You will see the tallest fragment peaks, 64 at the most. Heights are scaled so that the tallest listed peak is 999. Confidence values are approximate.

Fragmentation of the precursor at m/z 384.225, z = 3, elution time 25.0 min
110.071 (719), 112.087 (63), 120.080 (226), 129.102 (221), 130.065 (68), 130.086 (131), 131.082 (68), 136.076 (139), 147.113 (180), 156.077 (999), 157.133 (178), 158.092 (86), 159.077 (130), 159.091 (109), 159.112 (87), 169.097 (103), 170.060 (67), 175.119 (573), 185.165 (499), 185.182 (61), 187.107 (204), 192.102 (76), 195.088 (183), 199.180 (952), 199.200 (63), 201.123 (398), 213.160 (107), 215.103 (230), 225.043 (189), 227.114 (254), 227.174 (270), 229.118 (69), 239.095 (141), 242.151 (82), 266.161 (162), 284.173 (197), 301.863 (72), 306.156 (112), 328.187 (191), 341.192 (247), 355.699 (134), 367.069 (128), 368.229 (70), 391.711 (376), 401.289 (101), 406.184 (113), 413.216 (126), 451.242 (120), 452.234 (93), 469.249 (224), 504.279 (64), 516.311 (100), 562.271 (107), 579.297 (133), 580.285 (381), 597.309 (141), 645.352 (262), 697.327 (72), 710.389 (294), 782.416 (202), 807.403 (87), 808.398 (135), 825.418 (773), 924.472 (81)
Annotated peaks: {"147.113": "y1+ +K", "284.173": "y2+ +H", "341.192": "y3+ +G", "469.249": "y4+ +Q", "597.309": "y5+ +Q", "710.389": "y6+ +I", "355.699": "y6++", "825.418": "y7+ +D", "413.216": "y7++", "227.174": "b2+ +LL", "129.102": "y1-H2O+", "130.086": "y1-NH3+", "266.161": "y2-H2O+", "451.242": "y4-H2O+", "580.285": "y5-NH3+", "807.403": "y7-H2O+", "808.398": "y7-NH3+", "199.180": "a2+", "328.187": "internal-LVD", "110.071": "Imm-H"}
Match: LLVDIQQGHK [99%]
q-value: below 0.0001; Order taken from the database: none

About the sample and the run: Digested with trypsin. Mass spectrometer: Q Exactive. Fragmentation method: HCD.